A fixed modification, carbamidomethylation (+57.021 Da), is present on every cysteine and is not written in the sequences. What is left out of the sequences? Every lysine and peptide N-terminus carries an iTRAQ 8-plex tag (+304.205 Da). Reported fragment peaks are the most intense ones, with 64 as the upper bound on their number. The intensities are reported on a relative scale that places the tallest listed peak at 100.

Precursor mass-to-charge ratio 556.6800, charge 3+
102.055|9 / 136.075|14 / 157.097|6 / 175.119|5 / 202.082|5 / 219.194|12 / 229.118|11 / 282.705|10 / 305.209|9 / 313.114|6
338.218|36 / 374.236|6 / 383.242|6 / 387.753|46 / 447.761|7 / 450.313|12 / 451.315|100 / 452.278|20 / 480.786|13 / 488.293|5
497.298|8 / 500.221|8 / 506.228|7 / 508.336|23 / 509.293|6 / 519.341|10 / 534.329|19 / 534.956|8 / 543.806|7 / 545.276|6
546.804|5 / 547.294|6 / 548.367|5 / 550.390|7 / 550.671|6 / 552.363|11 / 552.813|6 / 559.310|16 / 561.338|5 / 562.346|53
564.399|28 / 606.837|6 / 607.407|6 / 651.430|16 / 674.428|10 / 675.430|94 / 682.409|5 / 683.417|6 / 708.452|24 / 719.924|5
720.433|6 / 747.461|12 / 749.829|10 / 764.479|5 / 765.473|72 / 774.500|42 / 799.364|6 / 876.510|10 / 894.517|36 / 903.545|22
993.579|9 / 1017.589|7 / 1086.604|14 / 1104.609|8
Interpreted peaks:
451.315,y1 +K
564.399,y2 +L
282.705,y2(2+)
651.430,y3 +S
708.452,y4 +G
765.473,y5 +G
383.242,y5(2+)
894.517,y6 +Q[+0.9840]
447.761,y6(2+)
993.579,y7 +V
497.298,y7(2+)
562.346,b3 +SAV
675.430,b4 +I
774.500,b5 +V
903.545,b6 +Q[+0.9840]
1017.589,b8 +GG
1104.609,b9 +S
747.461,y5-H2O
374.236,y5-H2O(2+)
876.510,y6-H2O
488.293,y7-H2O(2+)
1086.604,b9-H2O
550.671,prec-H2O(3+)
202.082,internal-GGS
229.118,internal-VQ[+0.9840]
305.209,tag ion
Possible sequences: {"SAVIVQ[+0.9840]GGSLK": "near certain"}
Modifications: deamidation on Q6; Molecular formula: C60[13C]14H130N18[15N]2O22; Calculated mass: 1667.0079 Da; Bonds covered: 8 of 10; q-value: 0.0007; From protein: Uncharacterized protein (PTTT1_LOCUS37578, A0A8J9SBM9); Position in protein: 36-46; Species: Phaeodactylum tricornutum; Observed mass: 1667.018 Da; Residues whose order the peaks leave open: S1-V3

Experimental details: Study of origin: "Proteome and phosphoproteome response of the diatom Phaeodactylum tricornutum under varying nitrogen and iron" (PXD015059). Taxonomy: Phaeodactylum tricornutum. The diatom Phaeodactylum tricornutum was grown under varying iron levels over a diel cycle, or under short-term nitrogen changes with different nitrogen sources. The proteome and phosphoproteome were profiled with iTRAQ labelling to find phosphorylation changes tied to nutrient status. Recorded for this sample: material: cells. Protein digestion was performed with trypsin. Instrument | LTQ Orbitrap Velos.